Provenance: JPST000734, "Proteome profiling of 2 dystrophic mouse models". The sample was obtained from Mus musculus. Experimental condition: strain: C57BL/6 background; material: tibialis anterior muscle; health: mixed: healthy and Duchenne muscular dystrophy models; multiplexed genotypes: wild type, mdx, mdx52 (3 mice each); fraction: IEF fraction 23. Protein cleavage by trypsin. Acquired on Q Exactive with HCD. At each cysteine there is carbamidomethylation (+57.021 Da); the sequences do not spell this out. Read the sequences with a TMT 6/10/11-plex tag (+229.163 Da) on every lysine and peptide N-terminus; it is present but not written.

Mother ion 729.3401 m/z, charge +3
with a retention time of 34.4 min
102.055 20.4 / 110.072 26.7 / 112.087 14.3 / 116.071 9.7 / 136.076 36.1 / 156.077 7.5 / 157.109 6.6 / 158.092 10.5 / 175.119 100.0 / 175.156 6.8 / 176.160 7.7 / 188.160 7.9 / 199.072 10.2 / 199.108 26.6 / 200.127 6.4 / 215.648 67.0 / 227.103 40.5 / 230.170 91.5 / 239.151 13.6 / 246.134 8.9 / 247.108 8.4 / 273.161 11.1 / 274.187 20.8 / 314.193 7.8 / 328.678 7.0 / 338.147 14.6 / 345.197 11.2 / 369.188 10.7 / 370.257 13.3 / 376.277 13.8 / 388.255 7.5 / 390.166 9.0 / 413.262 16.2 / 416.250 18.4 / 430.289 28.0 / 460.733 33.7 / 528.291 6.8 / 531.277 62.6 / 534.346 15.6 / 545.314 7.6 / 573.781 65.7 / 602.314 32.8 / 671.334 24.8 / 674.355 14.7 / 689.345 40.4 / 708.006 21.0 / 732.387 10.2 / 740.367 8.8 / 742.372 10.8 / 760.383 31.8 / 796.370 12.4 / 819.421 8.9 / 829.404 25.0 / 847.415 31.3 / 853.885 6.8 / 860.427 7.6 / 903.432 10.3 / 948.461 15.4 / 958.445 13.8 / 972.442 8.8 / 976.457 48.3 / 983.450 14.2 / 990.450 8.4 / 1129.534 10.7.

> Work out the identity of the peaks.
175.12 (y1 +R); 430.29 (y3 +VR); 215.65 (y3++); 545.31 (y4 +D); 273.16 (y4++); 674.36 (y5 +E); 416.25 (b1 +W); 531.28 (b2 +D); 602.31 (b3 +A); 689.35 (b4 +S); 760.38 (b5 +A); 847.42 (b6 +S); 976.46 (b7 +E); 157.11 (y1-H2O); 158.09 (y1-NH3); 314.19 (y2-NH3); 413.26 (y3-NH3); 528.29 (y4-NH3); 328.68 (y5-H2O++); 671.33 (b4-H2O); 742.37 (b5-H2O); 829.40 (b6-H2O); 958.45 (b7-H2O); 388.26 (a1); 732.39 (a5); 819.42 (a6); 948.46 (a7); 708.01 (precursor-CH4SO+++); 199.11 (internal EP-CO); 227.10 (internal EP); 390.17 (internal PEY); 102.06 (immonium E); 112.09 (immonium R-NH3); 136.08 (immonium Y); 230.17 (tag ion)

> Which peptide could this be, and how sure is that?
* WDASASEPEYM[Oxidation]EDVRR (confidence 99%)

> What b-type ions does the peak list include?
b1, b2, b3, b4, b5, b6 and b7.

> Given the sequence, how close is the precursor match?
Error +1.6 ppm vs. calculated m/z 729.3389.